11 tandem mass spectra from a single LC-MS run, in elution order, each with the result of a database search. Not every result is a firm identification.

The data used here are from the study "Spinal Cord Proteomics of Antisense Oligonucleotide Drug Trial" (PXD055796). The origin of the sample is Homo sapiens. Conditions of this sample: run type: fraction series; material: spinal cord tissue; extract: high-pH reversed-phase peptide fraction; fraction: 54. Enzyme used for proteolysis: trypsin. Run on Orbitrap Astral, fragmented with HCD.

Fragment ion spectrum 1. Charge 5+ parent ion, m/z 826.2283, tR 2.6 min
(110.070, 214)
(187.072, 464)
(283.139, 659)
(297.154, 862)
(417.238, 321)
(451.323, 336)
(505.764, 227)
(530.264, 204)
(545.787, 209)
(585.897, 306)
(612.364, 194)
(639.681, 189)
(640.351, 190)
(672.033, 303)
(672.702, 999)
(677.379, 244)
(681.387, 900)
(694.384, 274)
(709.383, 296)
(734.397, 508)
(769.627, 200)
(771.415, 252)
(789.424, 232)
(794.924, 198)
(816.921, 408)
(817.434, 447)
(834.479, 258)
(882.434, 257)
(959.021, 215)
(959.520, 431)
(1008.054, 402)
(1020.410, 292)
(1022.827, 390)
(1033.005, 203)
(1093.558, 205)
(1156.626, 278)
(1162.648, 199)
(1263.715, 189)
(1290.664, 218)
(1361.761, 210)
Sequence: [+304.2071]-AATEGVGEAAQGGEPGQPAQPPPQPHPPPPQQQHK[+304.2071] isolated at M+3 (25%); [+304.2071]-AATEGVGEAAQGGEPGQPAQPPPQPHPPPPQ[+0.9840]QQHK[+304.2071] isolated at M+2 (10%); [+304.2071]-AATEGVGEAAQGGEPGQPAQPPPQPHPPPPQQQ[+0.9840]HK[+304.2071] isolated at M+2 (10%); [+304.2071]-AATEGVGEAAQGGEPGQPAQPPPQPHPPPPQQ[+0.9840]QHK[+304.2071] isolated at M+2 (10%)
Matched peaks for the leading candidate:
451.323  y1 +K[+304.2071]
1263.715  y8
959.021  y14^2
639.681  y14^3
672.033  y15^3 +P
677.379  b4
734.397  b5 +G
789.424  y11-NH3^2
110.070  imm H
959.520  y14^2 iso1

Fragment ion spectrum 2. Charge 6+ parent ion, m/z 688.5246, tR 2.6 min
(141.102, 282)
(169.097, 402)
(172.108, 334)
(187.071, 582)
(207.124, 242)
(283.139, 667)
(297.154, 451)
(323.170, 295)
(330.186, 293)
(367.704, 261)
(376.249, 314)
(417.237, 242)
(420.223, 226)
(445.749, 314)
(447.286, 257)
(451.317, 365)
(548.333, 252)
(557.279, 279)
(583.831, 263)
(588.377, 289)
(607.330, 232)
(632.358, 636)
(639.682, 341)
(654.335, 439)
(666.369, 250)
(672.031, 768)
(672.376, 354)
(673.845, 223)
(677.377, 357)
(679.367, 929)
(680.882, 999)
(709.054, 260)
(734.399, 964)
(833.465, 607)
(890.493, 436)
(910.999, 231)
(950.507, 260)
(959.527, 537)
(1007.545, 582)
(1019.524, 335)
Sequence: [+304.2071]-AATEGVGEAAQGGEPGQPAQPPPQPHPPPPQQQHK[+304.2071] isolated at M+2 (90%)
Residues the ladder does not order: A9-Q20, P23-H26, P29-Q33
Matched peaks:
451.317  y1 +K[+304.2071]
588.377  y2 +H
583.831  y7^2
632.358  y8^2 +P
680.882  y9^2 +P
607.330  y13^3
639.682  y14^3 +P
1007.545  y15^2 +P
672.031  y15^3
376.249  b1 +[+304.2071]-A
447.286  b2 +A
548.333  b3 +T
677.377  b4 +E
734.399  b5 +G
833.465  b6 +V
890.493  b7 +G
1019.524  b8 +E
672.376  y9-NH3^2
950.507  y14-NH3^2
141.102  internal PA-CO
169.097  internal PA
187.071  internal EG
283.139  internal PGQ
297.154  internal QPA
323.170  internal QPP
420.223  internal QPPP
557.279  internal PPQPH
654.335  internal PPPQPH

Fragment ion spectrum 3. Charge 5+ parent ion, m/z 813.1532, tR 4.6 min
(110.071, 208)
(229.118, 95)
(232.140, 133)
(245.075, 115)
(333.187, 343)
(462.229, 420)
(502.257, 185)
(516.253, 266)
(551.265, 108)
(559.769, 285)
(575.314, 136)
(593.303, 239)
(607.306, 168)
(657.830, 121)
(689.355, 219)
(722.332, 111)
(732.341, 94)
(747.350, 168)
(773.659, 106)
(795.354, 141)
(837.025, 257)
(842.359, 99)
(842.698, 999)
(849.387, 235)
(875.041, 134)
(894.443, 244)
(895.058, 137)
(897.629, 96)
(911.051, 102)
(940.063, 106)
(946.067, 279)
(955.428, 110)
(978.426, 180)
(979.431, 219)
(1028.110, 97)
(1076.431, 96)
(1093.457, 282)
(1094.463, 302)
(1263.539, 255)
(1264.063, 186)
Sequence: [+304.2071]-C[+57.0215]QPGFHSLTEAGC[+57.0215]RPC[+57.0215]SC[+57.0215]DPSGSIDEC[+57.0215]NIETGR isolated at M+3 (90%)
Residues the ladder does not order: C1-Q2, P3-F5, L8-D19, P20-I24, G32-R33
Matched peaks:
232.140  y2 +GR
333.187  y3 +T
462.229  y4 +E
575.314  y5 +I
689.355  y6 +N
849.387  y7 +C[+57.0215]
978.426  y8 +E
1093.457  y9 +D
593.303  b2 +[+304.2071]-C[+57.0215]Q
894.443  b5 +PGF
516.253  b6^2 +H
559.769  b7^2 +S
842.359  b19^3
1076.431  y9-NH3
607.306  b8-H2O^2
657.830  b9-H2O^2
229.118  internal ID
245.075  internal DE
110.071  imm H
842.698  b19^3 iso1
979.431  y8 iso1
1094.463  y9 iso1

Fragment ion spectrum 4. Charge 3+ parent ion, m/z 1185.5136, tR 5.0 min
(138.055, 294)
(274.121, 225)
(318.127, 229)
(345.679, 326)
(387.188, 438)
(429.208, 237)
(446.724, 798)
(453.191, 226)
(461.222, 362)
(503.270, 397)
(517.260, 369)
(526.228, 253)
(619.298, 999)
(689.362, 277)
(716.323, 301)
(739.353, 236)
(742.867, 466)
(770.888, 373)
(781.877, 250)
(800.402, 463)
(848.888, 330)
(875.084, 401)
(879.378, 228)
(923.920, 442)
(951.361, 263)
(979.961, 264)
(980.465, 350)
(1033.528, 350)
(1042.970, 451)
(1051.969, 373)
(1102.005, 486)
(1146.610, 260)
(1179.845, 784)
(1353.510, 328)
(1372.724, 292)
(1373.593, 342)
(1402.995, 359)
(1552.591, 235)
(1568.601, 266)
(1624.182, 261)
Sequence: [+304.2071]-C[+57.0215]NHGFILSHNNDC[+57.0215]IDVDEC[+57.0215]ASGN[+0.9840]GNLC[+57.0215]R isolated at M+1 (50%); [+304.2071]-C[+57.0215]NHGFILSHNN[+0.9840]DC[+57.0215]IDVDEC[+57.0215]ASGNGNLC[+57.0215]R isolated at M+1 (5%)
Matched peaks for the leading candidate:
619.298  y5
1353.510  y12
387.188  b4^2
1033.528  b6 +FI
517.260  b6^2
1146.610  b7 +L
742.867  b10^2 +SHN
318.127  y2-NH3
848.888  b12-NH3^2
1042.970  b15-NH3^2
1373.593  b21-NH3^2

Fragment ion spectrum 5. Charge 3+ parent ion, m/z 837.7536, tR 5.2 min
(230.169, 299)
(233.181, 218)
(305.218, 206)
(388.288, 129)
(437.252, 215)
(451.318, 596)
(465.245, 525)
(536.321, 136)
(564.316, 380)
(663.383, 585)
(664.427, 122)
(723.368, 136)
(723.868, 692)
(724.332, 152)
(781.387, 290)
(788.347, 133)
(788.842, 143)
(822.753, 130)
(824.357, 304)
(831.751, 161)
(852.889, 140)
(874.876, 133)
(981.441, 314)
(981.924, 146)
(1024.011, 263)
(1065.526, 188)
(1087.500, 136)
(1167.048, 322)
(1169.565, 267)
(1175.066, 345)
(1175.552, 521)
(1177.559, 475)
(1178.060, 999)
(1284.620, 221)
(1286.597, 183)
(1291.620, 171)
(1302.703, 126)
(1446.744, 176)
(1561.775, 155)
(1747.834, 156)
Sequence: [+304.2071]-C[+57.0215]VVTGEDGSESEATVNVK[+304.2071] with a sodium ion in place of a proton (+21.982 Da) (unlocalised) (90%)
Matched peaks:
451.318  y1 +K[+304.2071]
664.427  y3 +NV
1302.703  y9
1446.744  y11 +GS
723.868  y11^2
1561.775  y12 +D
781.387  y12^2
1747.834  y14 +GE
1024.011  y17^2 +VVT
465.245  b1 +[+304.2071]-C[+57.0215]
564.316  b2 +V
663.383  b3 +V
1065.526  b7
437.252  a1
536.321  a2
831.751  precursor-H2O^3

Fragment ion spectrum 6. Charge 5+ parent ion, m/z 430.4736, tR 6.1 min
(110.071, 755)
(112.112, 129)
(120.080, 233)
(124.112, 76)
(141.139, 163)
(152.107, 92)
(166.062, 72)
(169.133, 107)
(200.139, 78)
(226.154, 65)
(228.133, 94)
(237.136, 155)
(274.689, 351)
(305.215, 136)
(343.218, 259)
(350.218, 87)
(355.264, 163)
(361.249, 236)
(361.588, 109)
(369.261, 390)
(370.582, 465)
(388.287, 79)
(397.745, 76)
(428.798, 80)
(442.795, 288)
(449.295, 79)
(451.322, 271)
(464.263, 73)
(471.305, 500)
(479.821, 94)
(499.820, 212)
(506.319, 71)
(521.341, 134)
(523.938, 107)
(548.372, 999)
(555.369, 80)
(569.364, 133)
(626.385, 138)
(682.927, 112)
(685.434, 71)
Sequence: [+304.2071]-K[+304.2071]FGT[-18.0106]INIVHPK[+304.2071] (85%)
Residues the ladder does not order: T4-I5
Matched peaks:
451.322  y1 +K[+304.2071]
548.372  y2 +P
274.689  y2^2
685.434  y3 +H
343.218  y3^2
449.295  y5^2 +IV
506.319  y6^2 +N
369.261  b1^2 +[+304.2071]-K[+304.2071]
442.795  b2^2 +F
471.305  b3^2 +G
569.364  b5^2 +T[-18.0106]I
626.385  b6^2 +N
682.927  b7^2 +I
200.139  internal IN-CO
228.133  internal IN
237.136  internal VH
350.218  internal IVH
464.263  internal NIVH
110.071  imm H
120.080  imm F
305.215  tag ion

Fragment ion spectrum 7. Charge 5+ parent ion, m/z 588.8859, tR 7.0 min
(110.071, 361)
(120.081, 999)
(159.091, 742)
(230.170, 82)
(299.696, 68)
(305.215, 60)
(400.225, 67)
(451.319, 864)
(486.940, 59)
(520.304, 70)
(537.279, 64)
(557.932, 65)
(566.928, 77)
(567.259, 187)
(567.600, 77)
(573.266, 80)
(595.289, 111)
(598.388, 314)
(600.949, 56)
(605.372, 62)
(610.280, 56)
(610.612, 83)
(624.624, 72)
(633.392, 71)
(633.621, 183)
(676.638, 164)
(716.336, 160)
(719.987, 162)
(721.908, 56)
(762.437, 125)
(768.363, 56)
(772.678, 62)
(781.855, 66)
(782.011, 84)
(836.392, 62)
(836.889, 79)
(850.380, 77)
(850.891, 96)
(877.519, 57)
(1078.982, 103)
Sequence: [+304.2071]-SQLESHSDQN[+0.9840]MHQAEEWFK[+304.2071] (85%); [+304.2071]-SQLESHSDQ[+0.9840]NMHQAEEWFK[+304.2071] (15%)
Residues the ladder does not order: S1-Q2, S5-S7, D8-N10, Q13-A14
Matched peaks for the leading candidate:
451.319  y1 +K[+304.2071]
598.388  y2 +F
299.696  y2^2
520.304  b2 +[+304.2071]-SQ
633.392  b3 +L
762.437  b4 +E
537.279  b7^2 +SHS
716.336  b10^2 +DQN[+0.9840]
781.855  b11^2 +M
850.380  b12^2 +H
567.259  b12^3
633.621  b14^3 +QA
676.638  b15^3 +E
1078.982  b16^2 +E
110.071  imm H
120.081  imm F
159.091  imm W
305.215  tag ion

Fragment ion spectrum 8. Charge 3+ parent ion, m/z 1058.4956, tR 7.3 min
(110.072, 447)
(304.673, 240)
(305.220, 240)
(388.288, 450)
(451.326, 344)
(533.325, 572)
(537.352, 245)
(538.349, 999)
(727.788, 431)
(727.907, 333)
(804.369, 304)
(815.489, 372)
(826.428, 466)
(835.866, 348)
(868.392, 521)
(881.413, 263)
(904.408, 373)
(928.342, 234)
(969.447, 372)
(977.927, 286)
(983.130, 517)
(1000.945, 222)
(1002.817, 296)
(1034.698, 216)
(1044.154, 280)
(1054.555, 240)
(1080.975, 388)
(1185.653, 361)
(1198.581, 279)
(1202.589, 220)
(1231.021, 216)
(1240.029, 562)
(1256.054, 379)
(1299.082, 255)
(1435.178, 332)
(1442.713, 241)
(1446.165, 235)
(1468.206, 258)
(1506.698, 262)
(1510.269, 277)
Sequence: [+304.2071]-TQYEAM[+15.9949]ASSN[+0.9840]MHEAEEWYRSK[+304.2071] (45%); [+304.2071]-TQYEAM[+15.9949]ASSNMHEAEEWYRSK[+304.2071] isolated at M+1 (5%)
Matched peaks for the leading candidate:
451.326  y1 +K[+304.2071]
538.349  y2 +S
826.428  b4
1202.589  b8
110.072  imm H

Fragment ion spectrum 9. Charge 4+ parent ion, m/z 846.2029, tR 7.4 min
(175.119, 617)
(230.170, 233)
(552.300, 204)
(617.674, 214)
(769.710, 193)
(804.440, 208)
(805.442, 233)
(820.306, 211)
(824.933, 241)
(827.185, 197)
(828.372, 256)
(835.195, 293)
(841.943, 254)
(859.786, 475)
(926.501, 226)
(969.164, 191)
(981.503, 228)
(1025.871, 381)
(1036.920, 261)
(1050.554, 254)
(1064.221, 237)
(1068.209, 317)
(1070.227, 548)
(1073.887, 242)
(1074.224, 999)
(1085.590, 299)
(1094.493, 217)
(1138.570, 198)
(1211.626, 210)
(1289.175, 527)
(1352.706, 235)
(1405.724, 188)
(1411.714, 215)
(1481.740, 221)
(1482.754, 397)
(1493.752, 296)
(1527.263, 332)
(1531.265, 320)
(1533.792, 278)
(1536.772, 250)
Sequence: [+304.2071]-LAAEDATNEK[+304.2071]QALQGEREGLEETLR isolated at M+2 (50%); [+304.2071]-LAAEDATN[+0.9840]EK[+304.2071]QALQGEREGLEETLR isolated at M+1 (5%)
Matched peaks for the leading candidate:
175.119  y1 +R
1481.740  y24^2
804.440  b5
805.442  b5 iso1

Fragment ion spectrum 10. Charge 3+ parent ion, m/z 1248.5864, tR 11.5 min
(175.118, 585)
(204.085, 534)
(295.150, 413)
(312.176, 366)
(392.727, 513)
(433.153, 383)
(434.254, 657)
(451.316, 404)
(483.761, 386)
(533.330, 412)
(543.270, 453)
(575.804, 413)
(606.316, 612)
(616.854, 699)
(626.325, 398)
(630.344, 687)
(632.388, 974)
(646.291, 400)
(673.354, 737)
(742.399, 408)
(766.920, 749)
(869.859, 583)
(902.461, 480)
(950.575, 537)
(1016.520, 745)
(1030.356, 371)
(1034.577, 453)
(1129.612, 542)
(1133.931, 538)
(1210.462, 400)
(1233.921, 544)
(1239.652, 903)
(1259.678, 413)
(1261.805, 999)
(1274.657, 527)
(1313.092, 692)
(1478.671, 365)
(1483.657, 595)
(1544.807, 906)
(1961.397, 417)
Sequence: [+304.2071]-EVVTSEDGSDC[+57.0215]PEAM[+15.9949]DLGTLSGIGTLDGFRHR isolated at M+2 (45%); [+304.2071]-EVVTSEDGSDC[+57.0215]P[+15.9949]EAMDLGTLSGIGTLDGFRHR isolated at M+2 (15%)
Matched peaks for the leading candidate:
175.118  y1 +R
312.176  y2 +H
434.254  b1 +[+304.2071]-E
533.330  b2 +V
632.388  b3 +V
1483.657  b11
295.150  y2-NH3
606.316  y11-NH3^2
433.153  internal TSED

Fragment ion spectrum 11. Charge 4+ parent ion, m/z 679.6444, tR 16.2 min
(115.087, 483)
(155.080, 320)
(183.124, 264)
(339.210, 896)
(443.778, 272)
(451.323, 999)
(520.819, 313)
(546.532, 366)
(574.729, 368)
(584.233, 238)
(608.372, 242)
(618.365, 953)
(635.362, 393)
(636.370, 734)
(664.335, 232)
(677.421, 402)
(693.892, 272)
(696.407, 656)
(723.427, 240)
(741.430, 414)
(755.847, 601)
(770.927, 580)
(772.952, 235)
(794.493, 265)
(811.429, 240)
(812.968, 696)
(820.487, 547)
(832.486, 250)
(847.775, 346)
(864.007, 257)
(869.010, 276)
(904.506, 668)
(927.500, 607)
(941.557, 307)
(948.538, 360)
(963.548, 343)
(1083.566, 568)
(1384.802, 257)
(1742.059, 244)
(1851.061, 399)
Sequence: not identified